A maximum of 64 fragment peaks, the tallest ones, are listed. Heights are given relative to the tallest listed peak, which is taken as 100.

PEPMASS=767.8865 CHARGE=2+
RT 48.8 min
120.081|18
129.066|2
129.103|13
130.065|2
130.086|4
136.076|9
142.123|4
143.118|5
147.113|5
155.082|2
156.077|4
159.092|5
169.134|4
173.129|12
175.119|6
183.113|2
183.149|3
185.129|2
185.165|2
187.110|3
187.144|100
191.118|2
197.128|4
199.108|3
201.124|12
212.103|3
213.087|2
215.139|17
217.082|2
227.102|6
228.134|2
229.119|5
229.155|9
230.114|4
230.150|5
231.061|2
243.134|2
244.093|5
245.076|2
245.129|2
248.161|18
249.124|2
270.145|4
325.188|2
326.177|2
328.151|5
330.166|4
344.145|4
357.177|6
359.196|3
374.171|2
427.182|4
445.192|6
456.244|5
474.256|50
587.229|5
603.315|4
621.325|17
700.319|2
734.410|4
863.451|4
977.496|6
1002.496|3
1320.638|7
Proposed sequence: TIDDLNEIFPETK [confident]
PTMs: none
Calculated monoisotopic mass: 1533.7563 Da
Cleavages seen: 10 of 12
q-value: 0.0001
Protein match: ATP synthase peripheral stalk subunit d, mitochondrial (Atp5pd, Q9DCX2)
Location: 132-144
Precursor neutral mass: 1533.758 Da
Fragment annotation:
m/z 187.14: a2+
m/z 474.26: y4+
m/z 248.16: y2+
m/z 120.08: F immonium
m/z 621.33: y5+
m/z 215.14: b2+
m/z 129.10: y1-H2O+
m/z 201.12: int. ID-CO
m/z 1320.64: y11+
m/z 977.50: y8+
m/z 357.18: int. LNE
m/z 445.19: b4+
m/z 227.10: int. PE
m/z 328.15: int. PET
m/z 244.09: int. NE
m/z 147.11: y1+
m/z 456.24: y4-H2O+
m/z 230.15: y2-H2O+
m/z 229.12: int. ID
m/z 427.18: b4-H2O+
m/z 330.17: b3+
m/z 344.15: int. IDD
m/z 130.09: y1-NH3+
m/z 734.41: y6+
m/z 863.45: y7+
m/z 197.13: b2-H2O+
m/z 359.20: y3-H2O+
m/z 199.11: int. PE-CO
m/z 228.13: int. LN
m/z 231.06: int. DD
m/z 245.13: int. FP
m/z 243.13: int. EI
m/z 374.17: int. FPE

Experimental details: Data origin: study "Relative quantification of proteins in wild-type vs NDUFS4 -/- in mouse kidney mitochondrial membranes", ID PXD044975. The biological source of the sample is Mus musculus. Sample details: material: kidney mitochondrial membranes; genotype: Ndufs4 knockout (-/-); health: Leigh syndrome model; time: age 4-5 weeks. Peptides were produced with trypsin as the protease. Acquisition: HCD on Q Exactive HF.